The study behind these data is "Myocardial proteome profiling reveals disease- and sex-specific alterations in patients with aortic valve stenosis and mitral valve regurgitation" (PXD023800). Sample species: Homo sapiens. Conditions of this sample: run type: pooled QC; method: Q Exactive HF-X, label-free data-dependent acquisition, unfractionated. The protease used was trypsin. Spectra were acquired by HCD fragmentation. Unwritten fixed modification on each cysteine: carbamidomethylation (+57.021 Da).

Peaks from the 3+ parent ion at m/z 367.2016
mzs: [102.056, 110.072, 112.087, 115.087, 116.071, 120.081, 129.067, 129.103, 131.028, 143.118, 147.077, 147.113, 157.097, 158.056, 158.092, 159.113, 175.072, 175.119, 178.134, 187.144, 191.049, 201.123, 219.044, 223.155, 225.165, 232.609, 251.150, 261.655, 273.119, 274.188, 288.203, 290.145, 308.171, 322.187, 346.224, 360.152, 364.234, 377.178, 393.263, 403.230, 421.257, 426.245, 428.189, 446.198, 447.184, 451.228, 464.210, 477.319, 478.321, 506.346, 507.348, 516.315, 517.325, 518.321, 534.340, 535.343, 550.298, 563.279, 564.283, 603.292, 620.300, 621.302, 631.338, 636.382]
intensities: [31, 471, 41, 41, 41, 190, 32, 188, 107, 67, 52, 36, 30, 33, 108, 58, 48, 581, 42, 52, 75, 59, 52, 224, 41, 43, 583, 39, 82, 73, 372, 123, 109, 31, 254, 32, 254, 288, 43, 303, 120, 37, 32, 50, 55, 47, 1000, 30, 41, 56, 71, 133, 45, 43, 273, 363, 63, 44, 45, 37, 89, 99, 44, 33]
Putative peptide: AIHEVFEVR
Chance of being right: 98%
Mods: none
Calculated mass: 1098.5822 Da
Bonds covered: 6 of 8
Protein: Ras-related GTP-binding protein D (RRAGD, Q9NQL2)
Protein positions: 363-371
Observed mass: 1098.583 Da
Ion assignments: 102.056 is E immonium; 110.072 is H immonium; 112.087 is R-NH3 immonium; 120.081 is F immonium; 158.092 is y1-NH3; 175.119 is y1; 274.188 is y2; 322.187 is b3; 403.230 is y3; 451.228 is b4; 550.298 is b5
Probable second peptide in the scan: HLLIGVSSDR, charge 3, m/z 366.21; its peaks: 251.150 is b2; 290.145 is y2; 364.234 is b3; 377.178 is y3; 464.210 is y4; 477.319 is b4; 534.340 is b5; 563.279 is y5; 620.300 is y6